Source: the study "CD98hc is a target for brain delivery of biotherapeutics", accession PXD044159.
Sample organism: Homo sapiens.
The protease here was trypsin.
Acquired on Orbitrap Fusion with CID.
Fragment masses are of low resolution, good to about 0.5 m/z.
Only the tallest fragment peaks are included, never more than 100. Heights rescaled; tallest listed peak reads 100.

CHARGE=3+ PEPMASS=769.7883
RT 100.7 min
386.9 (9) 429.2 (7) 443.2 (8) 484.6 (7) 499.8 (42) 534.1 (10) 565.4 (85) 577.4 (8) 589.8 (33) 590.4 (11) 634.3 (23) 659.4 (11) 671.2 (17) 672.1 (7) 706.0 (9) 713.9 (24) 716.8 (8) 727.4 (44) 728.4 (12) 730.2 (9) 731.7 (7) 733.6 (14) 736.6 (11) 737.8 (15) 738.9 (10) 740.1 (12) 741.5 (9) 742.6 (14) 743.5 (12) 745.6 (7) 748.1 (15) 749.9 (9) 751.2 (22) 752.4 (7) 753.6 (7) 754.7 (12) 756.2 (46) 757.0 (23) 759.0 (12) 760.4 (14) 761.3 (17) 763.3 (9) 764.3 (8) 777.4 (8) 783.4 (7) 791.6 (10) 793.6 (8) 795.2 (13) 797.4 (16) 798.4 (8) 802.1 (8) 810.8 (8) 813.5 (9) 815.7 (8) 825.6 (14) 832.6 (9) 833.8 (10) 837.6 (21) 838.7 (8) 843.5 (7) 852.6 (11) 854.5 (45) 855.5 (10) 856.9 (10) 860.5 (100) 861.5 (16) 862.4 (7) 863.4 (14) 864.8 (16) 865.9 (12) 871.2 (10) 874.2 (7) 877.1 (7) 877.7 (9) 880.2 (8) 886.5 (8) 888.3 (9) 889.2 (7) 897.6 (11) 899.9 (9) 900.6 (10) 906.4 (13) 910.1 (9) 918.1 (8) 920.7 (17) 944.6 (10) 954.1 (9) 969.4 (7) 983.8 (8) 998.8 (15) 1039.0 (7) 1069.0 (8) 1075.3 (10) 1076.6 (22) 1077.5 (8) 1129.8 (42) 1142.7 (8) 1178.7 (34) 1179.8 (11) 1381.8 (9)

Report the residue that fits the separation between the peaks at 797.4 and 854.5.
The two peaks differ by 57.1; this matches glycine (G), residue mass 57.0.

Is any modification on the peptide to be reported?
Yes, the peptide carries a TMT 6/10/11-plex tag on the N-terminus, a TMT 6/10/11-plex tag on K1 and a TMT 6/10/11-plex tag on K15.

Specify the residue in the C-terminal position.
Lysine, K.

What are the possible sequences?
  [+229.1629]-K[+229.1629]GQILMPNIGYGSNK[+229.1629] (0.99)

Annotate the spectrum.
565.4 b6²⁺, 756.2 b10²⁺, 854.5 y6, 727.4 b9²⁺, 1129.8 b6, 499.8 b5²⁺, 1178.7 y9, 589.8 y9²⁺, 634.3 y4, 837.6 b11²⁺, 671.2 b8²⁺, 797.4 y5, 998.8 b5, 1179.8 y9 13C, 855.5 y6 13C, 386.9 b3²⁺, 832.6 y13²⁺, 577.4 y3, 798.4 y5 13C, 484.6 y7²⁺

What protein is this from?
Large ribosomal subunit protein eL32 (RPL32, P62910), residues 50 to 64.

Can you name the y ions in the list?
y3, y4, y5, y6, y7, y9 and y13.